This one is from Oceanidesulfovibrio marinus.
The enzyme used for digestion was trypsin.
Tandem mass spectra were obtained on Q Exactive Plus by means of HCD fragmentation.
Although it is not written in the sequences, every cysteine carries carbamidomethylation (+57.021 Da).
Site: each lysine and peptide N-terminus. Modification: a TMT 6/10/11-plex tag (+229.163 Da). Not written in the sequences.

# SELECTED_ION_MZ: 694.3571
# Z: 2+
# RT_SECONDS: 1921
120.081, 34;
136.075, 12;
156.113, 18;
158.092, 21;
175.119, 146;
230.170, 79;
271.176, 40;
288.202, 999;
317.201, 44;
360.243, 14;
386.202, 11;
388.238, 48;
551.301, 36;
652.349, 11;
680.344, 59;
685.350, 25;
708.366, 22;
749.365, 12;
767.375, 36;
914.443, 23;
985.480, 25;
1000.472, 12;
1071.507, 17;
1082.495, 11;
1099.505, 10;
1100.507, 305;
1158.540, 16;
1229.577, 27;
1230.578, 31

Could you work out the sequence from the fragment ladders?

Taking the precursor at m/z 694.3571 with its charge of 2+, we get a neutral mass of 1386.700 Da.

y ladder (C-terminus first), start = water + proton (19.018):
y1 175.119: +156.101 = R
y2 288.202: +113.083 = L/I
y(n) 708.366: +420.164 = an unassigned stretch
y(n) 1000.472: +292.106 = a gap consistent with E + Y
y(n) 1071.507: +71.035 = A
What is left from the last y ion to MH+: 316.20 = S with the terminal +229.16

b series, N-terminal residue first, counted from a proton (1.007):
b1 317.201: +316.194 = S with the terminal +229.16
b2 388.238: +71.037 = A
b3 551.301: +163.063 = Y
b4 680.344: +129.043 = E
b5 767.375: +87.031 = S
b6 914.443: +147.068 = F
b7 985.480: +71.037 = A
b8 1100.507: +115.027 = D
Step from the final b ion to the whole peptide (MH+ - H2O): 269.19 = a gap consistent with L/I + R

Record: peptide SAYESFADIR, matched; mass 1386.698 Da, calculated. Note that the steps do not separate L from I.

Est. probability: 99%
Annotated peaks: y2+ = 288.20, b8+ = 1100.51, y1+ = 175.12, whole tag = 230.17, b4+ = 680.34, b2+ = 388.24, b1+ = 317.20, y2-NH3+ = 271.18, b5+ = 767.38, b3+ = 551.30, Imm-F = 120.08, precursor-H2O++ = 685.35, b7+ = 985.48, b6+ = 914.44, y6+ = 708.37, y1-NH3+ = 158.09, y9+ = 1071.51, a2+ = 360.24, b5-H2O+ = 749.37, Imm-Y = 136.08, y8+ = 1000.47, a4+ = 652.35, b8-H2O+ = 1082.50, y3-NH3+ = 386.20